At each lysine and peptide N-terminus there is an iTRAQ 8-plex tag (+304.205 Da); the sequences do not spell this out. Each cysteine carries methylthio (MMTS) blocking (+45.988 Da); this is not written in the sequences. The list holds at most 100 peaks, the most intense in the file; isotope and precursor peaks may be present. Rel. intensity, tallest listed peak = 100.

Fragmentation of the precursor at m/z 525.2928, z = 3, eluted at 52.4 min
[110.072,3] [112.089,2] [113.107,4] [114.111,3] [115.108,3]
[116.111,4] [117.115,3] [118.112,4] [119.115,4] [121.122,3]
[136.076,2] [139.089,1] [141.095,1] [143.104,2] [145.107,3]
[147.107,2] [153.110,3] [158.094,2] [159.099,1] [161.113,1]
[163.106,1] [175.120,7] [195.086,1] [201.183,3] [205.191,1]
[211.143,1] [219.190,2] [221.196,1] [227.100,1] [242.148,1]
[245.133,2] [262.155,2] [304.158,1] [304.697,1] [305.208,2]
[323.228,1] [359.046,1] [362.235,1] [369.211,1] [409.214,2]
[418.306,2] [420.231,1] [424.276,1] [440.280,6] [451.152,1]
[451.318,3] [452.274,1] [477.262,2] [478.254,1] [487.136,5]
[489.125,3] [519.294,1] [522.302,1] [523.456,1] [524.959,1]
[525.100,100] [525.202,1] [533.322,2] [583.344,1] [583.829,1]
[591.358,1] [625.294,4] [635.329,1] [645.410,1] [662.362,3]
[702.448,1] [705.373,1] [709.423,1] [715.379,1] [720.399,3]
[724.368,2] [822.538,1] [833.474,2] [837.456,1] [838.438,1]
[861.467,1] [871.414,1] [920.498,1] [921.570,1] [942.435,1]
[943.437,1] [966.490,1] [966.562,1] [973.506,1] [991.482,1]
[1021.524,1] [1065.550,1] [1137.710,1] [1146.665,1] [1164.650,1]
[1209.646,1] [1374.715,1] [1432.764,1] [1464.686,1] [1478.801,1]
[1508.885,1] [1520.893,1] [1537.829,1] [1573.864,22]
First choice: FRELVSEFSR
ID confidence: very strong
Other contenders: none
Mods: only the fixed ones
Chemical formula: C64[13C]7H112N19[15N]O20
Calculated monoisotopic mass: 1572.8567 Da
Error: -0.1 ppm
Intensity explained: 31%
Bonds covered: 8 of 9
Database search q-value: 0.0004
Protein: Receptor tyrosine-protein kinase erbB-2 (ERBB2, P04626)
Residues: 969-978
Protein's organism: Homo sapiens
Precursor neutral mass: 1572.857 Da
Fragment assignments:
175.120	y1+
262.155	y2+
409.214	y3+
625.294	y5+
724.368	y6+
837.456	y7+
966.490	y8+
452.274	b1+
304.697	b2++
369.211	b3++
158.094	y1-NH3+
591.358	b2-NH3+
720.399	b3-NH3+
833.474	b4-NH3+
709.423	a3+
519.294	parent-H2O+++
1573.864	parent+
112.089	Imm-R-NH3
113.107	reporter
114.111	reporter
115.108	reporter
116.111	reporter
117.115	reporter
118.112	reporter
119.115	reporter
121.122	reporter

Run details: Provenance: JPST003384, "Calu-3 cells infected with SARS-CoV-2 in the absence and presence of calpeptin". The sample was prepared from Homo sapiens. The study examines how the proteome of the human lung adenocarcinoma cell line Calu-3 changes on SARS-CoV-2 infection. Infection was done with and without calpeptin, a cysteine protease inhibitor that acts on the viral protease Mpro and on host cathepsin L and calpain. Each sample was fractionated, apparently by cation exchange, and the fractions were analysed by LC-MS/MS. Recorded for this sample: strain: Calu-3; material: cells. The digest was prepared with trypsin. MS/MS acquired on TripleTOF 5600.